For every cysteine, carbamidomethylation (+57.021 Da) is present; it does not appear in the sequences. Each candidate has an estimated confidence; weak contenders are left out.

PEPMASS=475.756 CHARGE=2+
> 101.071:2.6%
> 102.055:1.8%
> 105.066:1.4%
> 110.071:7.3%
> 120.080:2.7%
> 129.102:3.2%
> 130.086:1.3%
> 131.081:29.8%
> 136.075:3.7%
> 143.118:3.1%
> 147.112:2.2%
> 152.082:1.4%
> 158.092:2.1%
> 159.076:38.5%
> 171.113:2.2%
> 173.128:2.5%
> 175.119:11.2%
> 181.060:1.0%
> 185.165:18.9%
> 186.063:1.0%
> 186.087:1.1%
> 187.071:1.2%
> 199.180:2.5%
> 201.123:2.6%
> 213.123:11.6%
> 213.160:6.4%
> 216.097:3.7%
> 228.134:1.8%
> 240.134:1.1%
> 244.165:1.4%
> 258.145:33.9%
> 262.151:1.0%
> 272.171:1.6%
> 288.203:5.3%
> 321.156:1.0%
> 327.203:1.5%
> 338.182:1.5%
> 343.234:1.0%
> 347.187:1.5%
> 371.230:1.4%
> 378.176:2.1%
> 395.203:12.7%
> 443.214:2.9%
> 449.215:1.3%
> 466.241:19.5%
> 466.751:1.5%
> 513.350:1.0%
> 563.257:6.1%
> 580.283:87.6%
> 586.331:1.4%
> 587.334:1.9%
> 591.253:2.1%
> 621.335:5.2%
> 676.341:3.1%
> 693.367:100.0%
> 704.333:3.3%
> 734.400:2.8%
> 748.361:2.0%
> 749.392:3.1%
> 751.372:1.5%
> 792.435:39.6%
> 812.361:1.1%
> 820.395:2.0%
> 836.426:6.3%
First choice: SAVINAGYR - 0.99
PTMs: none; Chemical formula: C41H67N13O13; Calculated mass: 949.4981 Da; Intensity explained: 82%; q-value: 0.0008; Neutral mass: 949.497 Da
Peak labels:
> 101.071:2.6% [none]
> 102.055:1.8% [none]
> 105.066:1.4% [none]
> 110.071:7.3% [none]
> 120.080:2.7% [none]
> 129.102:3.2% [none]
> 130.086:1.3% [none]
> 131.081:29.8% [a2]
> 136.075:3.7% [Y immonium]
> 143.118:3.1% [int. AV-28]
> 147.112:2.2% [none]
> 152.082:1.4% [none]
> 158.092:2.1% [y1-17]
> 159.076:38.5% [b2]
> 171.113:2.2% [int. AV]
> 173.128:2.5% [none]
> 175.119:11.2% [y1]
> 181.060:1.0% [none]
> 185.165:18.9% [int. VI-28]
> 186.063:1.0% [none]
> 186.087:1.1% [int. NA]
> 187.071:1.2% [none]
> 199.180:2.5% [none]
> 201.123:2.6% [none]
> 213.123:11.6% [none]
> 213.160:6.4% [int. VI]
> 216.097:3.7% [none]
> 228.134:1.8% [int. IN]
> 240.134:1.1% [b3-18]
> 244.165:1.4% [none]
> 258.145:33.9% [b3]
> 262.151:1.0% [none]
> 272.171:1.6% [none]
> 288.203:5.3% [none]
> 321.156:1.0% [y2-17]
> 327.203:1.5% [int. VIN]
> 338.182:1.5% [y2]
> 343.234:1.0% [a4]
> 347.187:1.5% [y6(2+)]
> 371.230:1.4% [b4]
> 378.176:2.1% [y3-17]
> 395.203:12.7% [y3]
> 443.214:2.9% [none]
> 449.215:1.3% [y4-17]
> 466.241:19.5% [y4]
> 466.751:1.5% [precursor-18(2+)]
> 513.350:1.0% [none]
> 563.257:6.1% [y5-17]
> 580.283:87.6% [y5]
> 586.331:1.4% [none]
> 587.334:1.9% [none]
> 591.253:2.1% [none]
> 621.335:5.2% [none]
> 676.341:3.1% [y6-17]
> 693.367:100.0% [y6]
> 704.333:3.3% [none]
> 734.400:2.8% [none]
> 748.361:2.0% [none]
> 749.392:3.1% [none]
> 751.372:1.5% [none]
> 792.435:39.6% [y7]
> 812.361:1.1% [none]
> 820.395:2.0% [none]
> 836.426:6.3% [none]

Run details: Origin (species): Nicotiana benthamiana. Sample conditions: material: leaf nuclear fractions and isolated Cajal bodies; extract: fluorescence-activated sorted nuclei and particles, crosslink reversed; method: label-free, Orbitrap Exploris 480, top20 HCD; pooled peak list. The proteins had been digested by trypsin. Charge deconvolution was applied to those fragments whose charge was readable.